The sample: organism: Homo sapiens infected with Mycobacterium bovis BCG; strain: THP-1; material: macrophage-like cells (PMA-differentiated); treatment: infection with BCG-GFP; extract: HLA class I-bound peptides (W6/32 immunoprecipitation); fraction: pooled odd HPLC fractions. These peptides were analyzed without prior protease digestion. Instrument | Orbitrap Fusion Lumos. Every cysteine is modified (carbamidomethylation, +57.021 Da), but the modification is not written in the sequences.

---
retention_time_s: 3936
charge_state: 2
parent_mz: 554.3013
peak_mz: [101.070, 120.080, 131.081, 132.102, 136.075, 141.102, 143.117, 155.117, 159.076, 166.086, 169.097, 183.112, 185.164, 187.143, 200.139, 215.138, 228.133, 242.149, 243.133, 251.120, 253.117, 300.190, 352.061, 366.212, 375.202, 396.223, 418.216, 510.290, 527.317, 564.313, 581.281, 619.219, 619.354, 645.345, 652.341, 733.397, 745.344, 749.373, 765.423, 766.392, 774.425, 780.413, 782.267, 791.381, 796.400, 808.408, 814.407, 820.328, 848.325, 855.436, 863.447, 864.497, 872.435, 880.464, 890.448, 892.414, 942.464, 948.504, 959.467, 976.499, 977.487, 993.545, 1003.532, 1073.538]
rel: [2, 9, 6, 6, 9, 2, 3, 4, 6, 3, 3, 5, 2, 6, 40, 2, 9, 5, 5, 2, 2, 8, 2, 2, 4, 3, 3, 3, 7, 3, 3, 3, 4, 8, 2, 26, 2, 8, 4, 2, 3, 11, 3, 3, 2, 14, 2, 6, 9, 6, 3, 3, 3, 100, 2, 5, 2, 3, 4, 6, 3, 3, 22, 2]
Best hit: NLFNRYPAL
Assignment confidence: 99%
Could also be: none found
Mods: none; Chemical formula: C52H78N14O13; Calculated monoisotopic mass: 1106.5873 Da; Error: +0.7 ppm; Intensity explained: 62%; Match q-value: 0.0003; Precursor neutral mass: 1106.588 Da
Peak annotations:
- y1, 132.102
- y3, 300.190
- y5, 619.354
- y6, 733.397
- y7, 880.464
- y8, 993.545
- b2, 228.133
- b3, 375.202
- b5, 645.345
- b6, 808.408
- b8, 976.499
- y7-17, 863.447
- b6-17, 791.381
- b8-17, 959.467
- a2, 200.139
- a6, 780.413
- a8, 948.504
- internal PA-28, 141.102
- internal PA, 169.097
- internal FNR, 418.216
- internal FNRY, 581.281
- imm. F, 120.080
- imm. Y, 136.075